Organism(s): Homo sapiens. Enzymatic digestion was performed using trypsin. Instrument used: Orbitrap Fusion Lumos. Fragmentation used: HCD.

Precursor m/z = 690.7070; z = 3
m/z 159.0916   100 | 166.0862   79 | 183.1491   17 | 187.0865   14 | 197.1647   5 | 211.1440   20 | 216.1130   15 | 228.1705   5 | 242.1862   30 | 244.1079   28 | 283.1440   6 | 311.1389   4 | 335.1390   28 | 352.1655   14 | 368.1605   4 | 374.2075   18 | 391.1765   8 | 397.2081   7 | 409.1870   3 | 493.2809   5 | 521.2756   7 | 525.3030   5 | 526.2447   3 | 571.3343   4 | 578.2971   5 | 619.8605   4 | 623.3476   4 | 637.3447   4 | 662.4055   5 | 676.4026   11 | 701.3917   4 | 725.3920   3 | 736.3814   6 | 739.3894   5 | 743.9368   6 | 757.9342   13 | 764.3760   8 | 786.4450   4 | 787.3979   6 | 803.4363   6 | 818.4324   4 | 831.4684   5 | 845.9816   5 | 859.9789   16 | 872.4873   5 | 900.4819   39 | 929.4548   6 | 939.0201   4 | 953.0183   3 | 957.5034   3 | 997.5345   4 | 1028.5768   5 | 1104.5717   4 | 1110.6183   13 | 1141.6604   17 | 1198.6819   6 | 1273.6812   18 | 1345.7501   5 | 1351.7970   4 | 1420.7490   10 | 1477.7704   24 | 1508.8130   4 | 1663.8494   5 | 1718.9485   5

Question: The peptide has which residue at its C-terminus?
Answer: Residue: phenylalanine (F).

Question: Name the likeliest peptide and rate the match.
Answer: LKPGLEKDFLPLYFGWF [0.98]

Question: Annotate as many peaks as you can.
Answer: Imm-W (159.0916), y1 (166.0862), b2 (242.1862), GW internal (244.1079), LP internal (211.1440), PLY internal (374.2075), b10 (1141.6604), LP-CO internal (183.1491), b15++ (859.9789), GW-CO internal (216.1130), y2 (352.1655), b13++ (757.9342), b12++ (676.4026), PLYFGW internal (764.3760), y3-H2O (391.1765), PGLE internal (397.2081), PLYF internal (521.2756), YF-CO internal (283.1440), y7 (929.4548), b9 (1028.5768), PLYFG internal (578.2971), b14++ (831.4684), b15 (1718.9485), PGLEK internal (525.3030), b10++ (571.3343), YF internal (311.1389), YFG internal (368.1605), b11++ (619.8605), b12 (1351.7970), b16++ (953.0183), y3 (409.1870)

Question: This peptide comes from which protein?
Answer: 2',3'-cyclic-nucleotide 3'-phosphodiesterase (CNP, P09543), residues 177 to 193.

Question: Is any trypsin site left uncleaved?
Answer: The number of missed sites is 1: after K7.